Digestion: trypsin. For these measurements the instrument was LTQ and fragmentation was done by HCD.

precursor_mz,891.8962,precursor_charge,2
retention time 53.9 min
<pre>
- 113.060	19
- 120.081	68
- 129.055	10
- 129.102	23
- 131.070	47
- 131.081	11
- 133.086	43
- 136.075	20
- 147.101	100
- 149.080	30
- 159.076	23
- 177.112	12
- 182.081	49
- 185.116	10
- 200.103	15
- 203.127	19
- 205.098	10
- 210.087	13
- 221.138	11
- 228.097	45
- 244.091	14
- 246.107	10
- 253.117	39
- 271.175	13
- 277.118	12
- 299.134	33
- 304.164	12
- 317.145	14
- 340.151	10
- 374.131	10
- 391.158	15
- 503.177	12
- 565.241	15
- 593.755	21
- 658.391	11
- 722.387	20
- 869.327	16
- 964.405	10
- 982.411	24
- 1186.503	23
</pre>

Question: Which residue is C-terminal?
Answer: Tyrosine, i.e. Y.

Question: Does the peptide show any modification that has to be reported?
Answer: Nope.

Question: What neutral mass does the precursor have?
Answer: 1781.778 Da. Working: subtract the proton mass 1.00728 from the m/z, then multiply by 2.

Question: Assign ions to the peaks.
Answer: 120.08 = immonium F, 182.08 = y1, 228.10 = internal ASS-H2O, 253.12 = y2, 982.41 = b8, 1186.50 = b10, 136.08 = immonium Y, 869.33 = b7, 391.16 = b3, 317.15 = internal ASSA, 244.09 = b2, 304.16 = internal FGV, 503.18 = b4-NH3, 964.41 = b8-H2O, 246.11 = internal ASS, 340.15 = y3, 374.13 = b3-NH3

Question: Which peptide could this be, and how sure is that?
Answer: QDFESDFIFGVASSAY
How sure: 0.99

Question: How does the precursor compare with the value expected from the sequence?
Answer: The mass error is -0.3 ppm, as the calculated m/z is 891.8965.

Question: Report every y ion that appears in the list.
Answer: y1, y2 and y3.